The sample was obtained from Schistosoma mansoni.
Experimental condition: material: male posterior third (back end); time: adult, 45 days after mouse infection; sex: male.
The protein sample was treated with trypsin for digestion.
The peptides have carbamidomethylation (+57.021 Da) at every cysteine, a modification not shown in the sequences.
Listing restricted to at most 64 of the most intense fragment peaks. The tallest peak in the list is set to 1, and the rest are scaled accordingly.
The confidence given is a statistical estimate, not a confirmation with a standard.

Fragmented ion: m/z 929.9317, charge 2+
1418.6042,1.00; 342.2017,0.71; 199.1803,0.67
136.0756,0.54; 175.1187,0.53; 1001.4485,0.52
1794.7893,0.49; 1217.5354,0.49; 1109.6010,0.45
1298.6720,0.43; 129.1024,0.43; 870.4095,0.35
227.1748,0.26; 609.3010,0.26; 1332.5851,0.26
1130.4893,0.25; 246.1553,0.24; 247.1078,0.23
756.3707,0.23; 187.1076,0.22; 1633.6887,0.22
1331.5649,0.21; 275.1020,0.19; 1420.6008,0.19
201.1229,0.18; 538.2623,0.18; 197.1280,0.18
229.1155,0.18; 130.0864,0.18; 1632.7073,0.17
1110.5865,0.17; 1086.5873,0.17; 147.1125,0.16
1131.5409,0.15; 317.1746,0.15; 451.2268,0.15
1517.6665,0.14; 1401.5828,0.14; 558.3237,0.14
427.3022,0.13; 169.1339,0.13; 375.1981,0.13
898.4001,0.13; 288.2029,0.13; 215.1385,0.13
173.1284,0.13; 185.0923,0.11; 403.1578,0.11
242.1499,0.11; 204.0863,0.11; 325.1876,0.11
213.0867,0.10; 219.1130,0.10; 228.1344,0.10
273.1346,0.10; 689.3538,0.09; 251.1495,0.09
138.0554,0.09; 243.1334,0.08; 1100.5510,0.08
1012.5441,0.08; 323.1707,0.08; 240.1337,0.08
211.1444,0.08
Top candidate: LIDVSNSEMNFAYEAR
Chance of being right: 0.99
Next best: none
Mods: none; Precursor error: -4.2 ppm; Explained intensity: 48%; Bond coverage: 13 of 15; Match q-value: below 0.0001; Protein: Fe2OG dioxygenase domain-containing protein (A0A5K4FFP2); Species: Schistosoma mansoni
Interpreted peaks: imm. Y (136.0756), y1 (175.1187), int. VS (187.1076), a2 (199.1803), int. FA (219.1130), b2 (227.1748), y2 (246.1553), b3 (342.2017), y3 (375.1981), y4 (538.2623), y5 (609.3010), y6 (756.3707), y7 (870.4095), y8 (1001.4485), y9 (1130.4893), y11 (1331.5649), y12-NH3 (1401.5828), y12 (1418.6042), y13 (1517.6665), y14 (1632.7073)